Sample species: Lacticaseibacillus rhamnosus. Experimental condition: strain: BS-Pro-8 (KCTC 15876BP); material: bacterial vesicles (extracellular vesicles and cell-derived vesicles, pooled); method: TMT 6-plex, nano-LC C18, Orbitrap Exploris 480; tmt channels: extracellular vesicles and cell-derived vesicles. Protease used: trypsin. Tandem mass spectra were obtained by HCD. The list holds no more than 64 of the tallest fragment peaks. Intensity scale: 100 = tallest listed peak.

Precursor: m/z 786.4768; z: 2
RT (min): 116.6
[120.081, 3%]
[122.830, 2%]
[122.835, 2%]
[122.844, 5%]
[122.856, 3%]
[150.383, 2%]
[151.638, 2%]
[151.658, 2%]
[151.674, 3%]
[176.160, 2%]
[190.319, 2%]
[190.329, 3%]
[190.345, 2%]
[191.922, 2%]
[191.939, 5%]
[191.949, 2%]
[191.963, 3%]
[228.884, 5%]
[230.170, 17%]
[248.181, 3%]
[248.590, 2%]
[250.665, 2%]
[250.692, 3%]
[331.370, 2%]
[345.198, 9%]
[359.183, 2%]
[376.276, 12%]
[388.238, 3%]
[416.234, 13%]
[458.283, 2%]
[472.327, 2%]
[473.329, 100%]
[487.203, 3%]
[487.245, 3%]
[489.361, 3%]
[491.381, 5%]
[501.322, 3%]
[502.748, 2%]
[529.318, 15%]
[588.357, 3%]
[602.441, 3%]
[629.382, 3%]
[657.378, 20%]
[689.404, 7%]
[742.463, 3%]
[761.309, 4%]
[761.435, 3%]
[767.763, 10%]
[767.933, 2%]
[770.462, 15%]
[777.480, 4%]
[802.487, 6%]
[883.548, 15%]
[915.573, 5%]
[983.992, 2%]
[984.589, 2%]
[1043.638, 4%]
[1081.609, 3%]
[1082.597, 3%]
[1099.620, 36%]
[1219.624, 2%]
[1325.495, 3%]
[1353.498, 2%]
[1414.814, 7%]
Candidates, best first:
1) [+229.1629]-DAIQLITDPK[+229.1629]	99%
Chemical formula: C65[13C]8H124N14[15N]2O21
Calculated mass: 1570.9336 Da
Bond coverage: 9 of 9
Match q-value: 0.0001
Protein: Gamma-glutamyl phosphate reductase (proA, A0AAP8IZ44)
Position in protein: 175-184
Precursor neutral mass: 1570.939 Da
Order not shown by the fragments: none
Peaks accounted for: y1+ at 376.28, y2+ at 473.33, y3+ at 588.36, y4+ at 689.40, y5+ at 802.49, y6+ at 915.57, y7+ at 1043.64, b1+ at 345.20, b2+ at 416.23, b3+ at 529.32, b4+ at 657.38, b5+ at 770.46, b6+ at 883.55, b7+ at 984.59, b8+ at 1099.62, b8-H2O+ at 1081.61, b8-NH3+ at 1082.60, a2+ at 388.24, a3+ at 501.32, a4+ at 629.38, a5+ at 742.46, whole tag at 230.17